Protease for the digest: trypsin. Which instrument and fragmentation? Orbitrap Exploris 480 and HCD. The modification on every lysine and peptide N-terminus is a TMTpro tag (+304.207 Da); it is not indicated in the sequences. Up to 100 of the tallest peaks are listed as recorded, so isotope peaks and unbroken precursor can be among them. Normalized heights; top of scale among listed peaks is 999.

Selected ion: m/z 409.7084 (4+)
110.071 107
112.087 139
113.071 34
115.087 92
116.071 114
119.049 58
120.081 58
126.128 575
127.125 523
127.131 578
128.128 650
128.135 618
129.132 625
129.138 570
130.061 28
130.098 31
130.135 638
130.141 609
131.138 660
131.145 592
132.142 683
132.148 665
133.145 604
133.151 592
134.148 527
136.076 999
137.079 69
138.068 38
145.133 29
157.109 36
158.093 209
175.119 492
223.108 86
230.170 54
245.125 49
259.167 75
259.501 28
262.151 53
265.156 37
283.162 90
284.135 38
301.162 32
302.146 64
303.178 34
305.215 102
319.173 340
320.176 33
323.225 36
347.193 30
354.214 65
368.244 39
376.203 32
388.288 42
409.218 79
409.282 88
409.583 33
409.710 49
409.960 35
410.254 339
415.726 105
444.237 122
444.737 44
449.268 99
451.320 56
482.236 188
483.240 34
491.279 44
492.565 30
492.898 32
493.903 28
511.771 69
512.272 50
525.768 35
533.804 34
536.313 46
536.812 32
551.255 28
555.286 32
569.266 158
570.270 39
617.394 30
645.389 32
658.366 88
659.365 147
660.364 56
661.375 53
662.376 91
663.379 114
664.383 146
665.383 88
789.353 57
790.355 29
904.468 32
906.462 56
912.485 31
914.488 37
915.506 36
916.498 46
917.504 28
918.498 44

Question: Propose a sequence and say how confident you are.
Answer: RDRDGYSYGSR
How sure: confident

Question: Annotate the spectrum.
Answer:
m/z 112.087: imm(R-NH3)
m/z 126.128: reporter ion
m/z 127.125: reporter ion
m/z 127.131: reporter ion
m/z 128.128: reporter ion
m/z 128.135: reporter ion
m/z 129.132: reporter ion
m/z 129.138: reporter ion
m/z 130.135: reporter ion
m/z 130.141: reporter ion
m/z 131.138: reporter ion
m/z 131.145: reporter ion
m/z 132.142: reporter ion
m/z 132.148: reporter ion
m/z 133.145: reporter ion
m/z 133.151: reporter ion
m/z 134.148: reporter ion
m/z 136.076: imm(Y)
m/z 137.079: imm(Y) isotope
m/z 157.109: y_1-H2O
m/z 158.093: y_1-NH3
m/z 175.119: y_1
m/z 245.125: y_2-NH3
m/z 262.151: y_2
m/z 283.162: b_4^3+
m/z 301.162: y_3-H2O
m/z 302.146: y_3-NH3
m/z 305.215: intact tag
m/z 319.173: y_3
m/z 320.176: y_3 isotope
m/z 409.710: prec^4+
m/z 409.960: prec^4+ isotope
m/z 415.726: b_4-NH3^2+
m/z 444.237: b_5-NH3^2+
m/z 444.737: b_5-NH3^2+ isotope
m/z 482.236: y_4
m/z 483.240: y_4 isotope
m/z 525.768: b_6-NH3^2+
m/z 551.255: y_5-H2O
m/z 569.266: y_5
m/z 570.270: y_5 isotope
m/z 789.353: y_7
m/z 790.355: y_7 isotope